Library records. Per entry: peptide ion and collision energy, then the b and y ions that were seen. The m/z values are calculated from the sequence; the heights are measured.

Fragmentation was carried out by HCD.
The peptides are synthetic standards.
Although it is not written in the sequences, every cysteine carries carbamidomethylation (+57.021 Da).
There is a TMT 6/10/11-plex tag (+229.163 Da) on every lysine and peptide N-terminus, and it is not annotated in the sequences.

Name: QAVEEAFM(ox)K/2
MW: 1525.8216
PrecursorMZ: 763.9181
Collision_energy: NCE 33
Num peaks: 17
358.229 100 b(1)
376.276 46 y(1)
429.266 77 b(2)
500.255 2 y(6)++
523.311 11 y(2)
528.334 62 b(3)
657.377 47 b(4)
670.380 12 y(3)
741.417 15 y(4)
786.419 51 b(5)
857.457 40 b(6)
870.459 10 y(5)
999.502 14 y(6)
1004.525 22 b(7)
1098.570 7 y(7)
1151.560 4 b(8)
1169.607 12 y(8)

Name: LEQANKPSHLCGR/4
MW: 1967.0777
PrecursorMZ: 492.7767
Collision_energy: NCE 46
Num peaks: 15
175.119 51 y(1)
232.140 14 y(2)
321.661 10 y(5)++
343.254 55 b(1)
365.177 4 y(6)++
392.171 42 y(3)
472.297 100 b(2)
505.255 56 y(4)
571.850 19 b(6)++
600.355 64 b(3)
642.314 13 y(5)
671.393 23 b(4)
729.346 22 y(6)
785.435 15 b(5)
826.399 34 y(7)

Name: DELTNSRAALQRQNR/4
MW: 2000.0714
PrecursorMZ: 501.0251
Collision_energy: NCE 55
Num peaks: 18
175.119 40 y(1)
289.162 10 y(2)
345.197 100 b(1)
407.736 2 y(6)++
417.220 14 y(3)
443.254 2 y(7)++
472.259 2 y(12)+++
474.240 88 b(2)
478.773 5 y(8)++
523.277 12 b(7)++
558.796 3 b(8)++
573.322 3 y(4)
587.324 16 b(3)
594.315 2 b(9)++
688.371 5 b(4)
802.414 2 b(5)
889.446 2 b(6)
956.538 1 y(8)

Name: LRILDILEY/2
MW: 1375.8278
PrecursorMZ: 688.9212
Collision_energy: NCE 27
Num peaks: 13
182.081 4 y(1)
311.124 3 y(2)
363.265 1 b(4)++
420.779 25 b(5)++
424.208 1 y(3)
477.321 7 b(6)++
533.863 23 b(7)++
598.384 100 b(8)++
725.523 1 b(4)
840.550 4 b(5)
953.635 5 b(6)
1066.719 10 b(7)
1195.761 5 b(8)